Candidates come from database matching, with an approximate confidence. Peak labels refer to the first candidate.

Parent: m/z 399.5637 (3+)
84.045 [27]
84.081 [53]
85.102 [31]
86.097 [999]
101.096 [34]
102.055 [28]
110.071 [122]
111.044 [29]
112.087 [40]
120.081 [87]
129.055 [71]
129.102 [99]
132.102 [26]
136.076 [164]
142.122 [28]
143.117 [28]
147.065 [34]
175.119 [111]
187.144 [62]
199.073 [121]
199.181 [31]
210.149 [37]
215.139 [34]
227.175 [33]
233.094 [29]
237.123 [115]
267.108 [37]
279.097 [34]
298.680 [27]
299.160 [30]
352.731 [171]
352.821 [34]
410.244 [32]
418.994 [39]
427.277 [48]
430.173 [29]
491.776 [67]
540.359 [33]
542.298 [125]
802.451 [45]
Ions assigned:
imm L/I	86.097
y5++	352.731
imm Y	136.076
y8++	542.298
y1	175.119
imm F	120.081
y7++	491.776
a2	187.144
y3-NH3	427.277
y6-NH3	802.451
imm R-NH3	112.087
b2	215.139
YD internal	279.097
y4-NH3	540.359
II internal	227.175
y6++	410.244
II-CO internal	199.181
Ranked matches:
* ITYDFIIRR [99%]
Error: -1.7 ppm
Share of listed intensity explained: 66%
Bonds covered: 5 of 8
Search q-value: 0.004
Protein: Neuronal acetylcholine receptor subunit beta-2 (CHRNB2, P17787)
Residues: 224-232
Order not fixed by the main ion series: F5-R8

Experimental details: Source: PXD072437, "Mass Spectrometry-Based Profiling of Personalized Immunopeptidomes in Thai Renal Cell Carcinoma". The sample was prepared from Homo sapiens. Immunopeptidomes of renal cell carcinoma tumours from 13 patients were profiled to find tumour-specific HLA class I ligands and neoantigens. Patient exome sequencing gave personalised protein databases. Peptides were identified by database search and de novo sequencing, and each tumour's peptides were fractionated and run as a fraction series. Sample conditions: material: kidney tumour tissue; clinical group: renal cell carcinoma; extract: HLA class I immunopeptides (W6/32 immunoprecipitation); fraction: 4. Keep in mind that nobody digested this sample with a protease before measuring it. The data come from Q Exactive HF.